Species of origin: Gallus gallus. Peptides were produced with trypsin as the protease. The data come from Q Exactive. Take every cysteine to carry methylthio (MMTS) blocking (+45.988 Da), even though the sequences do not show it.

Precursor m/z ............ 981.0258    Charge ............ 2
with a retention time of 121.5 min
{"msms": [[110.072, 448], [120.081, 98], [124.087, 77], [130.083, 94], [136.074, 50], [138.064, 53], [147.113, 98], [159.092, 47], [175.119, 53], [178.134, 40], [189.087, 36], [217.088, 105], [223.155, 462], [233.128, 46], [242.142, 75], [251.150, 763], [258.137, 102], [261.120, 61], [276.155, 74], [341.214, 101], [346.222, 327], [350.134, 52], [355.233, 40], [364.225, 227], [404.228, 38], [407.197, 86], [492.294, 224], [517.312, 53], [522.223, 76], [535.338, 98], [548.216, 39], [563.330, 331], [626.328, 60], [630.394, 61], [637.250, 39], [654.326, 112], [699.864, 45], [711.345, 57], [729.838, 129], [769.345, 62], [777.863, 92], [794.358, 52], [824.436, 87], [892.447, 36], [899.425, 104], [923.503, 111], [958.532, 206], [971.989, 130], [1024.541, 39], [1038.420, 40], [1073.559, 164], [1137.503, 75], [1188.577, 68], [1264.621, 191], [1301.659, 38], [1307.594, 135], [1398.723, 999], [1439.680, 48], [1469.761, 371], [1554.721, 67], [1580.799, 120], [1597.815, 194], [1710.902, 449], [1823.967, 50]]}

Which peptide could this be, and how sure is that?
HLLQAPLDDAQEILQTR
Probability correct: 0.99

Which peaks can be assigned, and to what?
H immonium (110.072); y1 (175.119); a2 (223.155); b2 (251.150); b3-H2O (346.222); internal LLQ (355.233); y3 (404.228); b4 (492.294); y4 (517.312); a5 (535.338); b5 (563.330); y5 (630.394); y12++ (699.864); y8 (958.532); y9 (1073.559); y10 (1188.577); y11 (1301.659); y12 (1398.723); y13 (1469.761); y14-NH3 (1580.799); y14 (1597.815); y15 (1710.902)
Likely also present: YPIEHGIITNWDDMEK/2 at m/z 980.95, with y1 (147.113); y2 (276.155); y3 (407.197); y4 (522.223); y5 (637.250); b8 (923.503); b9 (1024.541); y8 (1038.420); b13 (1554.721)